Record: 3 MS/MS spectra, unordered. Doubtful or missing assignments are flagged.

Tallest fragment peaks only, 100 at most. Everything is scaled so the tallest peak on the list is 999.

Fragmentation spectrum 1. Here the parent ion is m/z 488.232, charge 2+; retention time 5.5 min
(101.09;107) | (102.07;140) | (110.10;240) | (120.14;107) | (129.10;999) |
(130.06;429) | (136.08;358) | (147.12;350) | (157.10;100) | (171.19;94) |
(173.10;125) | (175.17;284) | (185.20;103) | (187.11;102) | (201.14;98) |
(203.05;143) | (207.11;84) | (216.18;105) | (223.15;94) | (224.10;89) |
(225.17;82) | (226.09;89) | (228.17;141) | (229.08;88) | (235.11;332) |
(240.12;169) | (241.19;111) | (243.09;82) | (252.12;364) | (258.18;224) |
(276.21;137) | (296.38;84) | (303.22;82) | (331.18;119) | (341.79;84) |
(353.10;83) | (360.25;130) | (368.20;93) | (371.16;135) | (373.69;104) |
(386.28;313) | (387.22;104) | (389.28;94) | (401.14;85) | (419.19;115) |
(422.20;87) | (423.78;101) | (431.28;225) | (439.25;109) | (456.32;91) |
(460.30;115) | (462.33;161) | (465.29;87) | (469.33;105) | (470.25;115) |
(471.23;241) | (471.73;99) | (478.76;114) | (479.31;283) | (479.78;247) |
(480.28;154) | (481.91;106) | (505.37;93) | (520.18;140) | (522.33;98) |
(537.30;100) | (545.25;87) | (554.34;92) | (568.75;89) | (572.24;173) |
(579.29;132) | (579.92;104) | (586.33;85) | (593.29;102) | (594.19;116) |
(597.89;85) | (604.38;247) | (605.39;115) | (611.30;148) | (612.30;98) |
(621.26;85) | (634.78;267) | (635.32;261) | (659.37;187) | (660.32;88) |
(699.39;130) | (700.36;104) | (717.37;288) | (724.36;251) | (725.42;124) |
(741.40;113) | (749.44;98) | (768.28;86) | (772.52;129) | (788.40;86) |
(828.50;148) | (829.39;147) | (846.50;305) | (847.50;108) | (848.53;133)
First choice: NHLGDYEK
Chance of being right: 0.99
Ions assigned:
ion	m/z
imm. H	110.10
y_1-18	129.10
imm. Y	136.08
y_1	147.12
b_2-17	235.11
b_2	252.12
y_2	276.21
y_3	439.25
p-18^2+	479.31
b_5	537.30
y_4	554.34
y_5	611.30
y_6	724.36
y_6 isotope	725.42

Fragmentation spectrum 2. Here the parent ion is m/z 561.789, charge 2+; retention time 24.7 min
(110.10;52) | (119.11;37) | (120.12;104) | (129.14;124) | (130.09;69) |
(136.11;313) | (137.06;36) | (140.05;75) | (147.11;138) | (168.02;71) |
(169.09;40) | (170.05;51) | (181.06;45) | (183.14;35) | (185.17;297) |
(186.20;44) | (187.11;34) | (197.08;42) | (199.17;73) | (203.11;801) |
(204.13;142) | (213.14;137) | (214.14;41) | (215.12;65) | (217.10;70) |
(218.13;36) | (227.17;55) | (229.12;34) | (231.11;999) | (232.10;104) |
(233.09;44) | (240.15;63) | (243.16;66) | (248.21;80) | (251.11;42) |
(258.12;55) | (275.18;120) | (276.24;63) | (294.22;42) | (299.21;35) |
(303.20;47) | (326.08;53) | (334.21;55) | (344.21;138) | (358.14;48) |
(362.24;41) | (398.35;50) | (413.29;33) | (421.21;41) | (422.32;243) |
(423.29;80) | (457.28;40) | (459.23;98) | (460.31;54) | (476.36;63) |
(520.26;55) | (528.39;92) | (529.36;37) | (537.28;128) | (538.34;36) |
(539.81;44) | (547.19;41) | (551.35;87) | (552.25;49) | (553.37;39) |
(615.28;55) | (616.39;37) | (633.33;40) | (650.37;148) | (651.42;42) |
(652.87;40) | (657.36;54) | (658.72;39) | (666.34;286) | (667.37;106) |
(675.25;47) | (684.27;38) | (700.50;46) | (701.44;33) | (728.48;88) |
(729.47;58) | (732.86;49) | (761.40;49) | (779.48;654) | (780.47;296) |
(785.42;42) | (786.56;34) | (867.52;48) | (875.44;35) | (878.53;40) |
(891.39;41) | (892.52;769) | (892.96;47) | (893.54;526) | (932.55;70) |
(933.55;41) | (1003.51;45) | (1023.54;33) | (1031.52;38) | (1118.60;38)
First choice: TEIIDEFGAK
Chance of being right: 0.75
Next best: TEIEIDFQK 0.20
Ions assigned (top candidate):
ion	m/z
imm. F	120.12
y_1-18	129.14
y_1	147.11
a_2	203.11
b_2-18	213.14
y_2	218.13
b_2	231.11
y_3	275.18
b_3	344.21
y_4	422.32
y_4 isotope	423.29
b_4	457.28
y_5	551.35
y_6	666.34
y_6 isotope	667.37
y_7-18	761.40
y_7	779.48
y_7 isotope	780.47
y_8-17	875.44
y_8	892.52
y_9-18	1003.51

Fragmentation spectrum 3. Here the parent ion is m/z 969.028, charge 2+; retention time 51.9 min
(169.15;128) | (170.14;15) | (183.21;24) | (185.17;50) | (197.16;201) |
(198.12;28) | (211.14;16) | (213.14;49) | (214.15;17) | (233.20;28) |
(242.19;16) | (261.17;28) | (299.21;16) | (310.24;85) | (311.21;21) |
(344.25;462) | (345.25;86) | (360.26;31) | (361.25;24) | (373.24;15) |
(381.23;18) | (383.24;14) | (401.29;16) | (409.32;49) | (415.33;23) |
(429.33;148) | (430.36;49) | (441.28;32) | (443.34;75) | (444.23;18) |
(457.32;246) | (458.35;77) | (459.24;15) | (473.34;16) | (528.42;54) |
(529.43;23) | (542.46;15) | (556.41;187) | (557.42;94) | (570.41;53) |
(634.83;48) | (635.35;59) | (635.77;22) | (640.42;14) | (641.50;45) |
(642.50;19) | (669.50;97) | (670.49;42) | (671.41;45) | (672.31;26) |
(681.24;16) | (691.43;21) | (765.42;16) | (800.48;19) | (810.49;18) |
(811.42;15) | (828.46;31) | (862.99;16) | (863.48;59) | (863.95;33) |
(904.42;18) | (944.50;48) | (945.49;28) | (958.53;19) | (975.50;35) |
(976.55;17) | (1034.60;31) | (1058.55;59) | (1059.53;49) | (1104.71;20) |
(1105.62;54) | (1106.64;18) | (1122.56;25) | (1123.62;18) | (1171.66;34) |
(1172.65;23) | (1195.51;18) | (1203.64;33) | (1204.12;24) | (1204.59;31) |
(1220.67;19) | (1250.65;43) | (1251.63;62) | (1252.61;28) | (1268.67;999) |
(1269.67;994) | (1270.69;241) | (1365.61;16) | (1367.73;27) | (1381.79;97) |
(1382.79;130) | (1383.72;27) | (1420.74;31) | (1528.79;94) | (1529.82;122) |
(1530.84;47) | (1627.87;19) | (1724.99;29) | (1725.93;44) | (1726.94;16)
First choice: VLPVFIPINGSETEFFK
Chance of being right: 0.99
Ions assigned:
ion	m/z
a_2	185.17
b_2	213.14
b_3	310.24
b_4	409.32
y_3	441.28
a_5	528.42
b_5	556.41
y_4	570.41
y_11^2+	634.83
a_6	641.50
b_6	669.50
b_6 isotope	670.49
y_5	671.41
y_12^2+	691.43
y_6	800.48
y_8	944.50
y_8 isotope	945.49
y_9	1058.55
y_9 isotope	1059.53
y_10	1171.66
y_10 isotope	1172.65
y_11-18	1250.65
y_11-17	1251.63
y_11-17 isotope	1252.61
y_11	1268.67
y_11 isotope	1269.67
b_13	1367.73
y_12	1381.79
y_13	1528.79
y_15	1724.99

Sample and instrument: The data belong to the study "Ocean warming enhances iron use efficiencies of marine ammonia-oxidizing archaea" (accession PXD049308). The sample was obtained from Nitrosopumilus maritimus SCM1. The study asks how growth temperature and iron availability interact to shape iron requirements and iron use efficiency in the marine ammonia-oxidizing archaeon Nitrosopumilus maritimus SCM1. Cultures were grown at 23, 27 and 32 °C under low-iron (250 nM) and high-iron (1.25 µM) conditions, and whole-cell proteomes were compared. The peptides come from proteins digested with trypsin. Data were collected on Orbitrap Fusion. Fragment tolerance: 0.5 m/z.